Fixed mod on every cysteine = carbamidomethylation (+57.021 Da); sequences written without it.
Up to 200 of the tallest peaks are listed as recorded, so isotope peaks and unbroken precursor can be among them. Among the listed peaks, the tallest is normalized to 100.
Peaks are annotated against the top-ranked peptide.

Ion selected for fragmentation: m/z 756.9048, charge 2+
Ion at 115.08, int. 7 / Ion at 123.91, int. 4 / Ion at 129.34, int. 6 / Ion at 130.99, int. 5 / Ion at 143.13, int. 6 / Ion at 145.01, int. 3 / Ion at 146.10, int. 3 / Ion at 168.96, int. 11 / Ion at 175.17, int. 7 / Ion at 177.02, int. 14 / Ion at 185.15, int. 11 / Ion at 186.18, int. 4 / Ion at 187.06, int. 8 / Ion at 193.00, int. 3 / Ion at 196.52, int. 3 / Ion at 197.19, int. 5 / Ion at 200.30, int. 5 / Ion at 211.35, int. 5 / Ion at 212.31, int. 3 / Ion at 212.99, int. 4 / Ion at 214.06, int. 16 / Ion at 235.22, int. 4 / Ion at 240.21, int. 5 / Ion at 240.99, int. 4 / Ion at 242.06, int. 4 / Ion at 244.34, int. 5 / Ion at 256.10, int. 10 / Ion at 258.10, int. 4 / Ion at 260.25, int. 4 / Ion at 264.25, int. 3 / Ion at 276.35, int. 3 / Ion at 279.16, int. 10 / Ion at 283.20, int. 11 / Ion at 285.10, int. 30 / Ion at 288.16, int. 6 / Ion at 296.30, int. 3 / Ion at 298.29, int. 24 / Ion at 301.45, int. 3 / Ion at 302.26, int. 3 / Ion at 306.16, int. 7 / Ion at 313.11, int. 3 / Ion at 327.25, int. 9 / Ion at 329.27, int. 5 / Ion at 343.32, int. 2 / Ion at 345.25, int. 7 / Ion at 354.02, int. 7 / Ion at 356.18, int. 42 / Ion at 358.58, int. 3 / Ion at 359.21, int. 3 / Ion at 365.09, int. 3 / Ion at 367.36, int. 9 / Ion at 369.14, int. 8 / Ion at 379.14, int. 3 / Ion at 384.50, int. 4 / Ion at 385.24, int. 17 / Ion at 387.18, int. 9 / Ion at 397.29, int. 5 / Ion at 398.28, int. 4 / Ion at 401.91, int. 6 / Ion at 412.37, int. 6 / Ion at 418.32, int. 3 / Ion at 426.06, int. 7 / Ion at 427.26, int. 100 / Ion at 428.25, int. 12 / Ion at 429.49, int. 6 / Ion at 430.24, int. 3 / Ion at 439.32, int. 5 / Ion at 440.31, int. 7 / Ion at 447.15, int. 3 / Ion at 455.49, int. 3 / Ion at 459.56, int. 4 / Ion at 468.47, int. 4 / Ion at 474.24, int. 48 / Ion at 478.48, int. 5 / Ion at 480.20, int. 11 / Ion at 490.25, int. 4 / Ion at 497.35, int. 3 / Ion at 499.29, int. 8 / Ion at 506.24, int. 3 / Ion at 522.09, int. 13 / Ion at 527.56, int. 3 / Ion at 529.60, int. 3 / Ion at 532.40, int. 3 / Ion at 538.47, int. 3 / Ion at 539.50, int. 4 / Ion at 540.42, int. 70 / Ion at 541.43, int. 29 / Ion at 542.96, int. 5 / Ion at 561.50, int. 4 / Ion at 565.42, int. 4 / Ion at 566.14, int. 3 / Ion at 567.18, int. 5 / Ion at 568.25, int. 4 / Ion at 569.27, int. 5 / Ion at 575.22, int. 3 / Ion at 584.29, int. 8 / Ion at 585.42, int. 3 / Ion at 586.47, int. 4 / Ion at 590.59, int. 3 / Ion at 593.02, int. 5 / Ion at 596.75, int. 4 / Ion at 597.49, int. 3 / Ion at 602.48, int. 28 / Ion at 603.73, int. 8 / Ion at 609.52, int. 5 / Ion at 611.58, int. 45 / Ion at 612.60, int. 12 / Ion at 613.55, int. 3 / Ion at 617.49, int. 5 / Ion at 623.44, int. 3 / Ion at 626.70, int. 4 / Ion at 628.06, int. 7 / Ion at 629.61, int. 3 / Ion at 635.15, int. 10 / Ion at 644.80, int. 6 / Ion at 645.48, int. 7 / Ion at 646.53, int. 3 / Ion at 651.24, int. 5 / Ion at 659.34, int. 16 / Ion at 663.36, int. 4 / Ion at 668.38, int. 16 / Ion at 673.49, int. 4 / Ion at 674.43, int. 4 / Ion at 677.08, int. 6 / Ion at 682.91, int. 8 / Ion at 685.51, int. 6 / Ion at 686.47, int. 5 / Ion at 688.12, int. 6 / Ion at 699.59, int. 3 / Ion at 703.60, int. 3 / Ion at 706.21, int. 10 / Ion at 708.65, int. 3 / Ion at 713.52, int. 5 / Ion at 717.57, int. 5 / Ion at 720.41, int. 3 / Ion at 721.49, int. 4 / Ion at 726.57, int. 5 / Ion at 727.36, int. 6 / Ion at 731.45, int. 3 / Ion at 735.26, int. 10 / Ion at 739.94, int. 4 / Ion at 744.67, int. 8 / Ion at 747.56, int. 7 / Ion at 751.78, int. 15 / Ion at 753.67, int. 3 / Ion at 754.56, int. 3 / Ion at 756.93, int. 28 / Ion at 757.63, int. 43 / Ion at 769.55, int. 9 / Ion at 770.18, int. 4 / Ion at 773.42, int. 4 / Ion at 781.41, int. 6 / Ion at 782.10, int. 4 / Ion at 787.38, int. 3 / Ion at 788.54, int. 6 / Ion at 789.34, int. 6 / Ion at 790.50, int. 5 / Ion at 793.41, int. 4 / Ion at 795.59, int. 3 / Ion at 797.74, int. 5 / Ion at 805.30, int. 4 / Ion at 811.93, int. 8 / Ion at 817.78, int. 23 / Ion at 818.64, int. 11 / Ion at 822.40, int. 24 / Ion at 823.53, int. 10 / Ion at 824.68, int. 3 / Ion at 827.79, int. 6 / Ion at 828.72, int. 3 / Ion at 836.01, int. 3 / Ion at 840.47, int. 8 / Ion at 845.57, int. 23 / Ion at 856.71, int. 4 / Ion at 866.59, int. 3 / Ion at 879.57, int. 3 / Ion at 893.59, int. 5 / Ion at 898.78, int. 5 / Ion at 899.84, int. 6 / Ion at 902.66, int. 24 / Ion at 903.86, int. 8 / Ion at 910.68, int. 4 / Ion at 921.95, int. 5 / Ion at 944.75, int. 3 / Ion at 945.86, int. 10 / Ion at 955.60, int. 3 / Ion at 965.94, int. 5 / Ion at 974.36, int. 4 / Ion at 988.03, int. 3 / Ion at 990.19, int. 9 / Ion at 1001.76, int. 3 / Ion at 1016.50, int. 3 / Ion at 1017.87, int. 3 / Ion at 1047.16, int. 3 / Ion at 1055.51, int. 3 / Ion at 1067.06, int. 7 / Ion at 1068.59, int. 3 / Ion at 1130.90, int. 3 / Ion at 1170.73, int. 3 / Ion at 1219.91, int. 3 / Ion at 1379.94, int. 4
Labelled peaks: 427.26 = b5 | 540.42 = b6 | 474.24 = y5 | 611.58 = b7 | 356.18 = b4 | 285.10 = b3 | 541.43 = b6 M+1 | 602.48 = y6 | 902.66 = y10 | 822.40 = b10-H2O | 845.57 = y9 | 668.38 = b8 | 214.06 = b2 | 177.02 = y2 | 428.25 = b5 M+1 | 612.60 = b7 M+1 | 823.53 = b10-H2O M+1 | 769.55 = b9 | 840.47 = b10 | 584.29 = y6-H2O | 903.86 = y10 M+1 | 115.08 = b1 | 306.16 = y3 | 673.49 = y7 | 585.42 = y6-H2O M+1
ID: (+43.01)-AVAAALAGTAAKPAESA
Estimated confidence: probable, 90%
Molecular formula: C64H109N19O23 | Mass error: +0.4 ppm | Source protein: Chaperone protein HtpG (htpG, A9W1H7) | Residues the ladder does not order: P13-A14, S16-A17

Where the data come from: The sample was taken from Methylorubrum extorquens PA1. Digested with trypsin. Fragmentation: HCD; instrument: Orbitrap Fusion. Fragment tolerance: 0.5 m/z.